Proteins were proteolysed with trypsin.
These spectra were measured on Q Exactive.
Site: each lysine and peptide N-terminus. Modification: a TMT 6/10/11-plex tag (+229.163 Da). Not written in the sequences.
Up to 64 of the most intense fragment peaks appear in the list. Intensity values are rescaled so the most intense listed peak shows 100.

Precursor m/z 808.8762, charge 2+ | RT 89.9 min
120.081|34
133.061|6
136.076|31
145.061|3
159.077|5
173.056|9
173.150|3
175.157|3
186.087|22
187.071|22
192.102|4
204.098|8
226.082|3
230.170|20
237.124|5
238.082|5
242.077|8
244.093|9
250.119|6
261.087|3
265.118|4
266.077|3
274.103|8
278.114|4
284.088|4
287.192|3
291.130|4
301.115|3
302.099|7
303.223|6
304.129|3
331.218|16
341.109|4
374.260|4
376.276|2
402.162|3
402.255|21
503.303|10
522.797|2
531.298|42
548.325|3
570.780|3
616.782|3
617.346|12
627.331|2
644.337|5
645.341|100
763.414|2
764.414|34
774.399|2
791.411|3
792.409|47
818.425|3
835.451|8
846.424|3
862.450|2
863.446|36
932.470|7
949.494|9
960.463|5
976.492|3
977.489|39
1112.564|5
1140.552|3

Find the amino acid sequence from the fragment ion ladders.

The precursor, m/z 808.8762 with charge state 2+, has neutral mass 1615.738 Da.

The b-ion series, read from the N-terminus, with a start of 1.007 (one proton):
b1 331.218: +330.211 = T with the terminal +229.16
b2 402.255: +71.037 = A
b3 531.298: +129.043 = E
b4 645.341: +114.043 = N
b5 792.409: +147.068 = F
b6 863.446: +71.037 = A
b7 977.489: +114.043 = N
b8 1140.552: +163.063 = Y
The gap from the last b ion to the whole peptide (MH+, less water) is 458.18, which corresponds to a gap, not read here

These singly charged ions give only part of the sequence: TAENFANY<458.18>.

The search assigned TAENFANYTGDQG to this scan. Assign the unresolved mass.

458.18 Da is TGDQG, whose residues add up to 458.176.
The peptide's calculated mass is 1615.732 Da.

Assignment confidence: 99%
Peak labels: 120.081: F immonium, 136.076: Y immonium, 145.061: GD-CO internal, 159.077: TG internal, 173.056: GD internal, 186.087: y2-H2O, 187.071: y2-NH3, 204.098: y2, 226.082: EN-H2O internal, 230.170: cleaved tag, 237.124: YT-CO internal, 244.093: EN internal, 250.119: NY-CO internal, 265.118: YT internal, 274.103: TGD internal, 278.114: NY internal, 301.115: y3-H2O, 302.099: y3-NH3, 303.223: a1, 331.218: b1, 374.260: a2, 402.162: TGDQ internal, 402.255: b2, 503.303: a3, 531.298: b3, 617.346: a4, 627.331: b4-H2O, 645.341: b4, 764.414: a5, 774.399: b5-H2O, 792.409: b5, 835.451: a6, 846.424: b6-NH3, 863.446: b6, 949.494: a7, 960.463: b7-NH3, 977.489: b7, 1112.564: a8, 1140.552: b8